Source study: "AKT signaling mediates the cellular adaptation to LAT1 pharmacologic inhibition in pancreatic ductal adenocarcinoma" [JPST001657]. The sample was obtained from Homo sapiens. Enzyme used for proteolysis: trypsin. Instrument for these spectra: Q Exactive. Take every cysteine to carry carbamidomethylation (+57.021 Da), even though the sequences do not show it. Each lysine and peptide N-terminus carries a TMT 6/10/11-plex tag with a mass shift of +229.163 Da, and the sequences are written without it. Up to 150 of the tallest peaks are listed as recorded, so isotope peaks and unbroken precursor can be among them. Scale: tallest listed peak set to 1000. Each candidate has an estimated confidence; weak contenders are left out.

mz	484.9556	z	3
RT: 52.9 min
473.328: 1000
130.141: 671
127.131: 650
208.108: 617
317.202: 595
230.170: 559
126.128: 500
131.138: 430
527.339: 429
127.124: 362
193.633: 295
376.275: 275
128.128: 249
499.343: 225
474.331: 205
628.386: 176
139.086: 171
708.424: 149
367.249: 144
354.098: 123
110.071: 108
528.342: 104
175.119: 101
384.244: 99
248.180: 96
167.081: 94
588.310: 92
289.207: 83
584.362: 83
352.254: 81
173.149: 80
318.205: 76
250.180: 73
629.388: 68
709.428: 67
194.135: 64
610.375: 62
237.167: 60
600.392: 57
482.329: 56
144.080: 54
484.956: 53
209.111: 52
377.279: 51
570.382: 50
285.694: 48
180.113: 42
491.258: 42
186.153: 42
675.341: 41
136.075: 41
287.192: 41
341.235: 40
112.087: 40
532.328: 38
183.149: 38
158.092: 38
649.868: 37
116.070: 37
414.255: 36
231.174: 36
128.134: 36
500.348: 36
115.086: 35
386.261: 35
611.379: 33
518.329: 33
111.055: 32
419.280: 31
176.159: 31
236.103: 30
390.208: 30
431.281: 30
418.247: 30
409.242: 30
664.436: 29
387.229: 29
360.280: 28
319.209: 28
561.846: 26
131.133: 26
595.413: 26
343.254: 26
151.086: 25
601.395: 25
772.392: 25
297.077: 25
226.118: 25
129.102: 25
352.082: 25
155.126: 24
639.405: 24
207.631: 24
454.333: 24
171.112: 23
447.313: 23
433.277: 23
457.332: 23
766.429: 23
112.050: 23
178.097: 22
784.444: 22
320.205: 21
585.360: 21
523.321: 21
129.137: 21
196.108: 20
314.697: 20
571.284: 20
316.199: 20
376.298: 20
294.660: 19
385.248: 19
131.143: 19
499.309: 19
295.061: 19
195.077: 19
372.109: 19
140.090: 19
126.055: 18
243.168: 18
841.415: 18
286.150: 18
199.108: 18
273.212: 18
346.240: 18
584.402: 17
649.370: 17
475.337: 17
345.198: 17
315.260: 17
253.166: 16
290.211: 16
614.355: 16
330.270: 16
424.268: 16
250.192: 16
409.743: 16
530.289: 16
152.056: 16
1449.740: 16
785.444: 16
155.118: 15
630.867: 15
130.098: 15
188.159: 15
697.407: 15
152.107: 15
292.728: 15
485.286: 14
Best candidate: LRLS(-h2o)PSPTSQR
Confidence: 40%
Alternative assignments: none in contention
Observed mass: 1451.845 Da
Interpreted peaks: {"175.12": "y1", "390.21": "y3", "491.26": "y4", "588.31": "y5", "294.66": "y5 2+", "675.34": "y6", "772.39": "y7", "841.42": "y8", "343.25": "b1", "250.18": "b2 2+", "341.24": "b4 2+", "433.28": "b6 2+", "532.33": "b8 2+", "158.09": "y1-NH3", "286.15": "y2-NH3", "571.28": "y5-NH3", "482.33": "b2-NH3", "595.41": "b3-NH3", "664.44": "b4-NH3", "424.27": "b6-H2O 2+", "523.32": "b8-H2O 2+", "630.87": "b10-H2O 2+", "315.26": "a1", "484.96": "prec 3+", "112.09": "immonium R-NH3", "230.17": "intact tag", "126.13": "tag reporter", "127.12": "tag reporter", "127.13": "tag reporter", "128.13": "tag reporter", "128.13": "tag reporter", "129.14": "tag reporter", "130.14": "tag reporter", "131.13": "tag reporter", "131.14": "tag reporter", "131.14": "tag reporter", "231.17": "intact tag isotope", "485.29": "prec 3+ isotope"}